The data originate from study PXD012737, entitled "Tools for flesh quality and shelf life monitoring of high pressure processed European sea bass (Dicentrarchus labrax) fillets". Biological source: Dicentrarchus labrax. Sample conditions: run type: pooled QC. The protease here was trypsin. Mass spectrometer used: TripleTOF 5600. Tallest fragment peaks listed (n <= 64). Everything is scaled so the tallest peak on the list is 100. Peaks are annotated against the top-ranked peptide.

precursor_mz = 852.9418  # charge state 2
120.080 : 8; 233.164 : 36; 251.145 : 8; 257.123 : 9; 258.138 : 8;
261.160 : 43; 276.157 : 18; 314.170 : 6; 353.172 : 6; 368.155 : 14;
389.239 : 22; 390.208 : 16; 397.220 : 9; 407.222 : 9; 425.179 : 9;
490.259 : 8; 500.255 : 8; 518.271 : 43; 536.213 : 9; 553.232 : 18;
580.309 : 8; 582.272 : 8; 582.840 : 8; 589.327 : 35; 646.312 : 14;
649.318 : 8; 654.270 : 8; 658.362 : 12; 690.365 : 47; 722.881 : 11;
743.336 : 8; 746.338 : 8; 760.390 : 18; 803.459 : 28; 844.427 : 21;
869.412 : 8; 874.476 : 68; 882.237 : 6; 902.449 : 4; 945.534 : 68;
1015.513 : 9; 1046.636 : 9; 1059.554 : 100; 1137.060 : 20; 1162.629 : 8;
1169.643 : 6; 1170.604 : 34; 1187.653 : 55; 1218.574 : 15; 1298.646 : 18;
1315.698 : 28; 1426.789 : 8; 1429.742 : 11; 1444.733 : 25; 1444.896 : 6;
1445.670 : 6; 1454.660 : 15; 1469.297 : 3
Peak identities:
ion	m/z
y2	276.157
y3	389.239
y5	589.327
y6	690.365
y7	803.459
y8	874.476
y9	945.534
y10	1059.554
y11	1187.653
y12	1315.698
y12(2+)	658.362
y13	1444.733
y13(2+)	722.881
b2	261.160
b3	390.208
b4	518.271
b5	646.312
b8	902.449
b9	1015.513
b13	1429.742
y11-H2O	1169.643
y11-NH3	1170.604
b4-H2O	500.255
b6-NH3	743.336
b12-H2O	1298.646
a2	233.164
precursor-NH3(2+)	844.427
int AEI	314.170
imm. F	120.080
Possible sequences:
1. FLEQQNAALTAEIEK, confident
Chemical formula: C75H121N19O26
Calculated mass: 1703.8730 Da
Error: -2.3 ppm
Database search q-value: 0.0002